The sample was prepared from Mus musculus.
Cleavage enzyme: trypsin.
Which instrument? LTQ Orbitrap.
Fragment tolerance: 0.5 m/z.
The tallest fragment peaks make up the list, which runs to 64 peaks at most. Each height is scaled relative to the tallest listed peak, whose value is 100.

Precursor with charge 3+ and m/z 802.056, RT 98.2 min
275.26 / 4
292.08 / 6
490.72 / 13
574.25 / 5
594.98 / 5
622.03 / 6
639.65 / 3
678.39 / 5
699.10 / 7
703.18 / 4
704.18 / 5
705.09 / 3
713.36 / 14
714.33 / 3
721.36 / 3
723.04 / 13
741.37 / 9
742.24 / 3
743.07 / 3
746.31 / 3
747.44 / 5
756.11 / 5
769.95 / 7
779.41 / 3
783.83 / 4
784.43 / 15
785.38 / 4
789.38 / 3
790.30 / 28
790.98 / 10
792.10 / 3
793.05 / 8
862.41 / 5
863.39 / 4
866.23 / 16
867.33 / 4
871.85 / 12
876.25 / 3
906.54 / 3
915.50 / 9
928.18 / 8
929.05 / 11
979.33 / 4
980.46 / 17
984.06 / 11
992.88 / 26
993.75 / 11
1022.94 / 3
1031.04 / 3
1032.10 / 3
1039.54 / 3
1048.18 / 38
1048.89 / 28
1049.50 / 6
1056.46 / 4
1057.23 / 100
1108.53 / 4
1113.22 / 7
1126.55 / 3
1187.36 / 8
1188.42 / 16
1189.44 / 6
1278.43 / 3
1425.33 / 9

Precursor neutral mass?
2403.146 Da, from (m/z − 1.00728) × 3.

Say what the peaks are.
mz,ion
703.18,y5
866.23,y6 +Y
979.33,y7 +L
678.39,y10(2+) +IK(+6)E
871.85,y13(2+) +EEE
928.18,y14(2+) +L
992.88,y15(2+) +E
1057.23,y16(2+) +Q
790.98,b6
1425.33,b11
713.36,b11(2+)
915.50,b14(2+) +LYE
1278.43,b10-18
984.06,y15-18(2+) or y15-17(2+)
1048.18,y16-18(2+) or y16-17(2+)
792.10,b6 13C
867.33,y6 13C

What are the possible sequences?
YQQELEEEIK(+6)ELYENFC(cam)K(+6), confident